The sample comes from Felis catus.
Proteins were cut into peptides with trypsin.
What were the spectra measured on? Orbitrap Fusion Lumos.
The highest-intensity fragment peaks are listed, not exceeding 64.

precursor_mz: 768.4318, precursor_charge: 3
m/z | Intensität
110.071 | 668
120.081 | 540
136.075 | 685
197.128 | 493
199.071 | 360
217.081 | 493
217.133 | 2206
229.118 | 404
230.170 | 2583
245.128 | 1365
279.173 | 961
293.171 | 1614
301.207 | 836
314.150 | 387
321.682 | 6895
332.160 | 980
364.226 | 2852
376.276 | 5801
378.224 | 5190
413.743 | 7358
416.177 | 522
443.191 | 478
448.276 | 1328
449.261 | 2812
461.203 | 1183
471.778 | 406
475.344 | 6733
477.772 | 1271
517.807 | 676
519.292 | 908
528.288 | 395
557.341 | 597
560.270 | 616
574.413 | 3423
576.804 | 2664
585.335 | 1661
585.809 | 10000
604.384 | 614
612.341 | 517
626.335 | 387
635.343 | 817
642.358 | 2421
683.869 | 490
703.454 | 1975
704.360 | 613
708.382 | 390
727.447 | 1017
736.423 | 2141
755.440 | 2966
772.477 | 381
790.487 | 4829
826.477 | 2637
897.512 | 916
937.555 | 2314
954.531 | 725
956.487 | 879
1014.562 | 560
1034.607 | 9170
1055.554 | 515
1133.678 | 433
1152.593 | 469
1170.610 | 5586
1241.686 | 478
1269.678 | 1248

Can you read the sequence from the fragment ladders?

The neutral mass is 2302.274 Da for the 3+ precursor at m/z 768.4318.

y ladder from the C-terminus, baseline water + proton = 19.018:
y1 376.276: +357.258 = K(+229.16)
y2 475.344: +99.068 = V
y3 574.413: +99.069 = V
y4 703.454: +129.041 = E
y5 790.487: +87.033 = S
y6 937.555: +147.068 = F
y7 1034.607: +97.052 = P
y8 1133.678: +99.071 = V
From the final y ion to the whole peptide (MH+): 1169.60 = unidentified residues

From a start of one proton (1.007), the b ions read from the N-terminal end:
b1 301.207: +300.200 = A with the terminal +229.16
b2 448.276: +147.069 = F
b3 585.335: +137.059 = H
b4 642.358: +57.023 = G
b5 755.440: +113.082 = L/I
b6 826.477: +71.037 = A
b7 897.512: +71.035 = A
b8 954.531: +57.019 = G
b10 1170.610: +216.079 = a gap that could be D + T, or E + S
b11 1269.678: +99.068 = V

From these steps alone: [TMT6plex]-AFHGLAAG<216.079>VPFSEVVK[TMT6plex]. L is written for L/I.

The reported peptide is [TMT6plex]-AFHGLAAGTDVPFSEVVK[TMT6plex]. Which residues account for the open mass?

- TD: calculated 216.075, observed 216.079
The peptide's calculated mass is 2302.273 Da.

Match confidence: very strong
Interpreted peaks: 376.276 y1, 475.344 y2, 574.413 y3, 703.454 y4, 790.487 y5, 937.555 y6, 1034.607 y7, 517.807 y7^2, 1133.678 y8, 301.207 b1, 448.276 b2, 585.335 b3, 293.171 b3^2, 642.358 b4, 321.682 b4^2, 755.440 b5, 378.224 b5^2, 826.477 b6, 413.743 b6^2, 897.512 b7, 449.261 b7^2, 954.531 b8, 477.772 b8^2, 1170.610 b10, 585.809 b10^2, 1269.678 b11, 635.343 b11^2, 683.869 b12^2, 772.477 y5-H2O, 519.292 b9-H2O^2, 1152.593 b10-H2O, 576.804 b10-H2O^2, 626.335 b11-H2O^2, 557.341 a3, 727.447 a5, 1241.686 a11, 197.128 VP internal, 199.071 TD-H2O internal, 217.081 TD internal, 217.133 PF-CO internal, 229.118 EV internal, 245.128 PF internal, 314.150 PFS-H2O internal, 332.160 PFS internal, 461.203 PFSE internal, 560.270 PFSEV internal, 110.071 imm(H), 120.081 imm(F), 230.170 cleaved tag